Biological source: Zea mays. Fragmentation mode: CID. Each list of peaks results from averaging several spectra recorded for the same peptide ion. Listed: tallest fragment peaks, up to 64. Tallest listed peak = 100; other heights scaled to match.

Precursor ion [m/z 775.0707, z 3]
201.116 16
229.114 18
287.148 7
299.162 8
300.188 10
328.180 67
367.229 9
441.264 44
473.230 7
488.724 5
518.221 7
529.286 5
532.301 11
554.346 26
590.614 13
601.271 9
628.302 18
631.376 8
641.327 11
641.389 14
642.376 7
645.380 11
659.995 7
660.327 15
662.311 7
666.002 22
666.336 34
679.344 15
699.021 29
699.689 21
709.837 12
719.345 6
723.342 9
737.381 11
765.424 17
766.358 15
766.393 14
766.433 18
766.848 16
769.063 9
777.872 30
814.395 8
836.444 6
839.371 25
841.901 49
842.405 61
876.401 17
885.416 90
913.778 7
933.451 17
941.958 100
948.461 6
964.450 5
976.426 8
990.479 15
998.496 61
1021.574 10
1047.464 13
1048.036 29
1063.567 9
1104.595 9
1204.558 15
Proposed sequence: DLVILSGAHTIGVAHC(+57.02)NTFAAR (99%)
Modifications: carbamidomethylation on C16; Chemical formula: C101H163N31O30S; Theoretical neutral mass: 2322.1903 Da; Explained intensity: 67%; Backbone bonds with an ion: 10 of 21; Stretches of unproven order: D1-L2, G7-A8, H9-V13, N17-R22
Marked peaks: 201.116 -> internal LS | 229.114 -> b2 | 300.188 -> a3 | 328.180 -> b3 | 441.264 -> b4 | 488.724 -> y8^2+ | 554.346 -> b5 | 662.311 -> y6-NH3 | 666.002 -> y19^3+ | 666.336 -> y19^3+ M+1 | 679.344 -> y6 | 699.021 -> y20^3+ | 769.063 -> precursor-H2O^3+ | 777.872 -> y14^2+ | 839.371 -> y7 | 841.901 -> y16^2+ | 842.405 -> y16^2+ M+1 | 876.401 -> y17-H2O^2+ | 885.416 -> y17^2+ | 933.451 -> y18-NH3^2+ | 941.958 -> y18^2+ | 976.426 -> y8 | 998.496 -> y19^2+ | 1047.464 -> y9 | 1048.036 -> y20^2+